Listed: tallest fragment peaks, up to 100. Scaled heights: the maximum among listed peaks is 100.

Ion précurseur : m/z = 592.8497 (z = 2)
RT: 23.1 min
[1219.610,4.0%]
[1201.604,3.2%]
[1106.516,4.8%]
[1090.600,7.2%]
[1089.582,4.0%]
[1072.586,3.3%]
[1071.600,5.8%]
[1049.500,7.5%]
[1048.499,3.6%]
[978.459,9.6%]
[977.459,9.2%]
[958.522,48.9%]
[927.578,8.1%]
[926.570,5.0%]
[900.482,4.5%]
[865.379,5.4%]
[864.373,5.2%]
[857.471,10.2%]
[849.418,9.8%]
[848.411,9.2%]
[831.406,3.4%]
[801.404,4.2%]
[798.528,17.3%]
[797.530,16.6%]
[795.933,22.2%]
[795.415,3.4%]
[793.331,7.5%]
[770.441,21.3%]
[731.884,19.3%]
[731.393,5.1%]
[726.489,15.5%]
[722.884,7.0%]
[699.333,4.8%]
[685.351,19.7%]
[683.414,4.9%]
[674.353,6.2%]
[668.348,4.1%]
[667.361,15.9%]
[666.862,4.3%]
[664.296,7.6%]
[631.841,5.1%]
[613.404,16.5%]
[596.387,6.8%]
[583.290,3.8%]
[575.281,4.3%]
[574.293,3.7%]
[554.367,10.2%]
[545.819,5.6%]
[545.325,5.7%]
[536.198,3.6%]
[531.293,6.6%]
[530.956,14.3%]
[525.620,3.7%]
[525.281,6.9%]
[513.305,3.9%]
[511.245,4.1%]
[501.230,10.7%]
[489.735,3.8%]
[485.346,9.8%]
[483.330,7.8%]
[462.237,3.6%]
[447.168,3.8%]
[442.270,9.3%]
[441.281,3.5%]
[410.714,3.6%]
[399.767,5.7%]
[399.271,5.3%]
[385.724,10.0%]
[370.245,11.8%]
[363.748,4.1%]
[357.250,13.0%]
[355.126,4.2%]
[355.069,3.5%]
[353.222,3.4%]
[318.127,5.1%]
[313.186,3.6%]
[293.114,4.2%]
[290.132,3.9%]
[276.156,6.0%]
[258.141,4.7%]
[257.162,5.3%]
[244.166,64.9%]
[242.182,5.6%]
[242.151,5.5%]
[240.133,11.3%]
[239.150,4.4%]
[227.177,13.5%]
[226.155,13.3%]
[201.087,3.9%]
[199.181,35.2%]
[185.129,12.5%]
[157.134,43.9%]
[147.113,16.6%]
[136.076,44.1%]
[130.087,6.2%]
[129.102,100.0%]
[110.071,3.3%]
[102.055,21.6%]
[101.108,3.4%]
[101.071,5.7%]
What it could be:
1. IITSPQDAVIK (0.99)
Formula: C53H93N13O17
Backbone bonds with an ion: 6 of 10
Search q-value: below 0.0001
Order taken from the database: P5-Q6, D7-I10
Assigned peaks: {"101.071": "Imm-Q", "101.108": "Imm-K", "129.102": "y1-H2O", "130.087": "y1-NH3", "147.113": "y1", "199.181": "a2", "227.177": "b2", "385.724": "y7^2+", "545.325": "y5", "770.441": "y7", "857.471": "y8", "958.522": "y9", "1071.600": "y10"}
Further peaks fit a co-eluting peptide: ALKEAGDYEALQKLPK (3+, m/z 592.00): b2 185.129, y2 244.166, y3 357.250, y4 485.346, b5 513.305, y5 613.404, b7 685.351, y6 726.489, y7 797.530, b8 848.411, y8 926.570, b9 977.459, b10 1048.499

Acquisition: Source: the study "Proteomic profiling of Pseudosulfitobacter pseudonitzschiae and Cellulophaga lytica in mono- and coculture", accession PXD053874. Organisms in this study: Cellulophaga lytica and Pseudosulfitobacter pseudonitzschiae. Experimental condition: material: cells from agar colonies; medium: RMAR agar (1.2% agar). Proteolysis: trypsin. Tandem mass spectra were obtained on Orbitrap Exploris 480 by means of HCD fragmentation.